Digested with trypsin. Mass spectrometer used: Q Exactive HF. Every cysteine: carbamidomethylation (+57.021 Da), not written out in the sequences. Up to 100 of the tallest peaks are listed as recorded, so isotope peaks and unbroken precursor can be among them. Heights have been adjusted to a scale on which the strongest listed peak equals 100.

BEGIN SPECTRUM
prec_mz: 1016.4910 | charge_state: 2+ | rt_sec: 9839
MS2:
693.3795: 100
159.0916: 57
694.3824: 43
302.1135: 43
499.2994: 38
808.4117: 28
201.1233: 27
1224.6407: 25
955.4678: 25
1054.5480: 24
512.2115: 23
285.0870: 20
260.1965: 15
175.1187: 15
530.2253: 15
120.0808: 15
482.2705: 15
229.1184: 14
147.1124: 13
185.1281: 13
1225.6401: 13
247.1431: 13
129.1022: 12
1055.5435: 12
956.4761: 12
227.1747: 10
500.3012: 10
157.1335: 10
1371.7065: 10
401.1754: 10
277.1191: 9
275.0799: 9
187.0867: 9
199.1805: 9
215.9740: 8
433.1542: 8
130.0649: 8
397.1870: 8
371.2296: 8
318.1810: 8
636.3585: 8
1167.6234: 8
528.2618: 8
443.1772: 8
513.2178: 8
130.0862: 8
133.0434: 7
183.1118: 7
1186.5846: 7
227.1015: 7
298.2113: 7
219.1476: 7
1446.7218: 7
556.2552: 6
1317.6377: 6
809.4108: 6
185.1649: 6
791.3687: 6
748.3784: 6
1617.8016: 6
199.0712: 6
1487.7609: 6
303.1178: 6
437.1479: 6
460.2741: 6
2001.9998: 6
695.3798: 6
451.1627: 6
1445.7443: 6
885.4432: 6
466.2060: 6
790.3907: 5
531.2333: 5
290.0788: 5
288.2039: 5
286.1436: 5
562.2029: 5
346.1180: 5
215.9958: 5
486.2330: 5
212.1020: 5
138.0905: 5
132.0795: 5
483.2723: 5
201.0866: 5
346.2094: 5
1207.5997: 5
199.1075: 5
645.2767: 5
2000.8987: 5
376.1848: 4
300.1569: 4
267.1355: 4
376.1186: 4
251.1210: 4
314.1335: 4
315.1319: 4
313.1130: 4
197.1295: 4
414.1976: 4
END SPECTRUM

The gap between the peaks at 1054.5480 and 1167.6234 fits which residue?
The gap comes to 113.0754. The residue that fits is leucine or isoleucine (L/I), residue mass 113.0841.

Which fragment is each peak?
y1 (175.1187), y2 (288.2039), y4 (499.2994), y5 (636.3585), y6 (693.3795), y7 (808.4117), y8 (955.4678), y9 (1054.5480), y10 (1167.6234), y11 (1224.6407), y12 (1371.7065), y14 (1617.8016), b2 (229.1184), b4 (530.2253), y4-NH3 (482.2705), y7-NH3 (791.3687), y11-NH3 (1207.5997), b3-H2O (397.1870), b4-H2O (512.2115), a2 (201.1233), internal PN (212.1020), internal VF-CO (219.1476), internal VF (247.1431), internal WD (302.1135), internal FGI (318.1810), internal WDM (433.1542), internal DMFG (451.1627), immonium F (120.0808), immonium W (159.0916), internal WD isotope (303.1178), y4-NH3 isotope (483.2723), y4 isotope (500.3012), b4-H2O isotope (513.2178), b4 isotope (531.2333), y6 isotope (694.3824), y6 2nd isotope (695.3798), y7 isotope (809.4108), y8 isotope (956.4761), y9 isotope (1055.5435), y11 isotope (1225.6401)

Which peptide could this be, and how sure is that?
EVWDMFGIVFN(deam)GHPNLR
Posterior probability: 0.99

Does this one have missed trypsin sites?
Missed sites: 0.

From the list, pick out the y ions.
y1, y2, y4, y5, y6, y7, y8, y9, y10, y11, y12 and y14.

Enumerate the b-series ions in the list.
b2 and b4.

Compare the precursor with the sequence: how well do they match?
A theoretical m/z of 1016.4909 puts the error at +0.1 ppm.